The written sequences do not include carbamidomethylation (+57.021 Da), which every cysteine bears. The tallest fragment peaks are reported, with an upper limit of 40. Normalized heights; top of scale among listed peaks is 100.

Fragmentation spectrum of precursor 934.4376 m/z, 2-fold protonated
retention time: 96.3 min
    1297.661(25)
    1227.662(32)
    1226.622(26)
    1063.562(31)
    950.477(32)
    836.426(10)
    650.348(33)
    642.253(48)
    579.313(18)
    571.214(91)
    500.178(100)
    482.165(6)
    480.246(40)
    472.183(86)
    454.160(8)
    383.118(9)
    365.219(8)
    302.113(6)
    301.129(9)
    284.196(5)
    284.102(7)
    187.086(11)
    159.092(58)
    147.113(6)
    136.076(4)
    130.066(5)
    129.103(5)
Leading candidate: (-17.03)-QSDWAAYLNWAVDAFK
Confidence: 0.99
Next best: none found
Modified residues: cyclisation to pyroglutamate on the N-terminus; Monoisotopic mass: 1866.8577 Da; Matched intensity: 89%; Bond coverage: 11 of 15
Annotation: {"129.103": "y1-H2O", "136.076": "imm. Y", "147.113": "y1", "159.092": "imm. W", "301.129": "internal NW", "302.113": "internal DW", "365.219": "y3", "472.183": "a4", "480.246": "y4", "482.165": "b4-H2O", "500.178": "b4", "571.214": "b5", "579.313": "y5", "642.253": "b6", "650.348": "y6", "836.426": "y7", "950.477": "y8", "1063.562": "y9", "1226.622": "y10", "1297.661": "y11"}

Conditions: Cleaved with trypsin. Acquisition: HCD on Q Exactive HF.